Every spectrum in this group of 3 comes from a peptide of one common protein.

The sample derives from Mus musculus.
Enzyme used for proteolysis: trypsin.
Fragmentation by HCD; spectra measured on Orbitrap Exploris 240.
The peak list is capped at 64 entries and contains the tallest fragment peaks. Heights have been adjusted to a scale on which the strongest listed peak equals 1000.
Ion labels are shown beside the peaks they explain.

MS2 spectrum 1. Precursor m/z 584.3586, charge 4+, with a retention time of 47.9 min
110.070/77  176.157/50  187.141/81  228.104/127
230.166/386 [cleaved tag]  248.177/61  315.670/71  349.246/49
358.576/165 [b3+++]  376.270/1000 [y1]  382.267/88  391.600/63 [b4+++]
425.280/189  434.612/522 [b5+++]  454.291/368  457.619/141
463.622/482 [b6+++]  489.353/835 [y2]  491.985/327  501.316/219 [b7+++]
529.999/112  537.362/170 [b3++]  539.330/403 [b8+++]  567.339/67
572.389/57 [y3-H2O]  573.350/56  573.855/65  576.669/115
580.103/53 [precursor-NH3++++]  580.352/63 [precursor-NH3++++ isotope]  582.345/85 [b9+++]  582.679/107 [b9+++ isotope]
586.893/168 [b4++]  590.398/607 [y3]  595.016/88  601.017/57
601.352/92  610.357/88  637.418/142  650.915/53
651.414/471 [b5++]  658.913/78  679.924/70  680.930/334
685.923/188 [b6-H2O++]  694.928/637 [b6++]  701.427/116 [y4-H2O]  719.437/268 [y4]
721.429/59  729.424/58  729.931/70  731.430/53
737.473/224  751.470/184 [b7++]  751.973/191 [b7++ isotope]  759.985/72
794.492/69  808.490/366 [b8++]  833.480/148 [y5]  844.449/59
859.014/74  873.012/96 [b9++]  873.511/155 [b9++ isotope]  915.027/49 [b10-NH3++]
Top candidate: [TMT6plex]-K[TMT6plex]K[TMT6plex]EVESLNETLK[TMT6plex] 99%

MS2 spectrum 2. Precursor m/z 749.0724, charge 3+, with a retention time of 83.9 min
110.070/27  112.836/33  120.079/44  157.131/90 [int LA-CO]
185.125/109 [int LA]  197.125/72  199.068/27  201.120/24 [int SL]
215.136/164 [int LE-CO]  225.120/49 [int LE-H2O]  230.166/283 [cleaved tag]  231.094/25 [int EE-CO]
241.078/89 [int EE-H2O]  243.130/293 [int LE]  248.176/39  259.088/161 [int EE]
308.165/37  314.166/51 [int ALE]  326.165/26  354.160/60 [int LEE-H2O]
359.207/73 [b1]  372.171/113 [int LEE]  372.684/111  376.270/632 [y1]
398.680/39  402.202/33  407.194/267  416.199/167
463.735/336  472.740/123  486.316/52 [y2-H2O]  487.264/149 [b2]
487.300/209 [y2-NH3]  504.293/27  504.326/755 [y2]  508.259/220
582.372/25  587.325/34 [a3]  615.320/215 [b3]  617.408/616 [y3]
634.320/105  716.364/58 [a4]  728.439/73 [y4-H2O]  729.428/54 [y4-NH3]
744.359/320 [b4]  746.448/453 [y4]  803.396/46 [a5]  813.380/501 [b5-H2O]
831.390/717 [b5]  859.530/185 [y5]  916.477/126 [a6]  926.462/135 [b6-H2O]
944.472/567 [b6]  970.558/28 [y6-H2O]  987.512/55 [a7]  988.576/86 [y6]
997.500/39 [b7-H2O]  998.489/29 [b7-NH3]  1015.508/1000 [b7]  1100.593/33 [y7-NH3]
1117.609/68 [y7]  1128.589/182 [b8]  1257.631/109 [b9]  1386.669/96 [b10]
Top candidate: [TMT6plex]-EQQESLALEELELQK[TMT6plex] 99%

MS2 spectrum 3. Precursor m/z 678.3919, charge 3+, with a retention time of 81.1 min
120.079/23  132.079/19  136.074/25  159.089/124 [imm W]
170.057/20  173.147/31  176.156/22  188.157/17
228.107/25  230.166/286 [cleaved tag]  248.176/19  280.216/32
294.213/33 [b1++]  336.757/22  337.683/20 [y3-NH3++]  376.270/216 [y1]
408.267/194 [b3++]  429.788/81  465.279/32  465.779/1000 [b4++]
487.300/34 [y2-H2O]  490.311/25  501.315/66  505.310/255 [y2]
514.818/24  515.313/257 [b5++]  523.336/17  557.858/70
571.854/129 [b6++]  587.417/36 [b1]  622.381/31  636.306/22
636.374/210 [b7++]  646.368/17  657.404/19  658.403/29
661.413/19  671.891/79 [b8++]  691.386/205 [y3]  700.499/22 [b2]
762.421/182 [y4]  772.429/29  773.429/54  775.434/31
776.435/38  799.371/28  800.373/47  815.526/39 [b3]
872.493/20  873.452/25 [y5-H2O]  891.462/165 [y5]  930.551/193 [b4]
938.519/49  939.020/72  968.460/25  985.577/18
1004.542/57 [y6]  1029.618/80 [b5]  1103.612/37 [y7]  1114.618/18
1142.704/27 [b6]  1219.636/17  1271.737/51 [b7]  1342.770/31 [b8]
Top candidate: [TMT6plex]-K[TMT6plex]LDDVIEAWEK[TMT6plex] 99%

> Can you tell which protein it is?
Golgin subfamily A member 4 (Golga4, Q91VW5).